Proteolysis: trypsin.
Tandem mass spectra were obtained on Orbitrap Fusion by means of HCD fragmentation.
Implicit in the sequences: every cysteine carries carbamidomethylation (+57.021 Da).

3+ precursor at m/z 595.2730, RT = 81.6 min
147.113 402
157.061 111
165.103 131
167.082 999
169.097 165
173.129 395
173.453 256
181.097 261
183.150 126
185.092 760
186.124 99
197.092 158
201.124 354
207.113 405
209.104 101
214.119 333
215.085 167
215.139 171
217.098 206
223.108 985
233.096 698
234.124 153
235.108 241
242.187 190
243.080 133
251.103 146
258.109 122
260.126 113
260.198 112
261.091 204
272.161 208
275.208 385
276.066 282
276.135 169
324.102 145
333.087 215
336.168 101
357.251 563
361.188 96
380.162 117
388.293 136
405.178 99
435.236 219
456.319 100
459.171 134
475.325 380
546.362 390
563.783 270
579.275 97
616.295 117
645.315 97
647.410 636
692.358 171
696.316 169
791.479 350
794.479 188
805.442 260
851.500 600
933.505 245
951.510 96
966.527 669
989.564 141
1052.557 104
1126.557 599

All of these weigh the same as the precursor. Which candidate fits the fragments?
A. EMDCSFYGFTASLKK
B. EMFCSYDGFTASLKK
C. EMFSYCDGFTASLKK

Final answer: C, EMFSYCDGFTASLKK.

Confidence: very high
Peaks accounted for: 233.10 is a2, 966.53 is y9, 647.41 is y6, 851.50 is y8, 1126.56 is y10, 147.11 is y1, 546.36 is y5, 275.21 is y2, 475.33 is y4, 563.78 is y10 2+, 333.09 is int. CDG, 272.16 is int. ASL, 261.09 is b2, 794.48 is y7, 388.29 is y3, 243.08 is b2-H2O, 380.16 is a3, 260.13 is int. TAS, 645.32 is y11 2+
Looks chimeric with: VNFQELTCPTHVPLK (3+), giving 214.12 is b2, 260.20 is y2, 357.25 is y3, 361.19 is b3, 456.32 is y4, 791.48 is y7, 951.51 is y8, 1052.56 is y9